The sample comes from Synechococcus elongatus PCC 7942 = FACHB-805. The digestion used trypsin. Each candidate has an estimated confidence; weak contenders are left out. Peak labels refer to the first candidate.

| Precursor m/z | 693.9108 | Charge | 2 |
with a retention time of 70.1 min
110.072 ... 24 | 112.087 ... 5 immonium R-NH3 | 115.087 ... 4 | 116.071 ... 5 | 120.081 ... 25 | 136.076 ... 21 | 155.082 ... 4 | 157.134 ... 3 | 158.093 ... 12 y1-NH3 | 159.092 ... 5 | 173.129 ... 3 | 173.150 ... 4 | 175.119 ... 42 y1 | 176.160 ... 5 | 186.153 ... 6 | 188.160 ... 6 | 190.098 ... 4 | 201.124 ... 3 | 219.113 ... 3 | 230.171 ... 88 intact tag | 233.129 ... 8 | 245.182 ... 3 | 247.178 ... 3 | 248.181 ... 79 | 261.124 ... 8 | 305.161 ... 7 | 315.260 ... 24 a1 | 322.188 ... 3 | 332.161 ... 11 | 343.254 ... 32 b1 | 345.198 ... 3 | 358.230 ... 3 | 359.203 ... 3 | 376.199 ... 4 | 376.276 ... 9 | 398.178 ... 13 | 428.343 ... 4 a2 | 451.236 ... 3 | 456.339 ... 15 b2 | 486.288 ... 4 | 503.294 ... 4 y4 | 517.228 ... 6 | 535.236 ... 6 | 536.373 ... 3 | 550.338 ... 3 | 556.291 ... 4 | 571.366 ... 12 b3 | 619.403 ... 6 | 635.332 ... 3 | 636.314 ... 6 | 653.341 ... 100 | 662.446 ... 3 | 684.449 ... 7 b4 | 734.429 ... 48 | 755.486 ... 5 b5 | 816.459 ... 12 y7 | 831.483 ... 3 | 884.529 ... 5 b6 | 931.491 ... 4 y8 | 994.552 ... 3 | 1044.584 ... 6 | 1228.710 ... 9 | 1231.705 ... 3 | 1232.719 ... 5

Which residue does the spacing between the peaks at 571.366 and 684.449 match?
Observed 113.083, residue mass 113.084, matched to leucine or isoleucine (L/I).

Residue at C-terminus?
R, arginine.

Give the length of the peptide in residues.
Number of residues: 10.

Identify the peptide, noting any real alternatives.
[+229.1629]-LIDLAEQSIR
ID confidence: 0.99
Runners-up: n/a
Further peaks fit a co-eluting peptide: [+229.1629]-IIYDPYAFR (2+, m/z 693.88): y2 322.188, y4 556.291, b3 619.403, y5 653.341, b4 734.429, b5 831.483, b6 994.552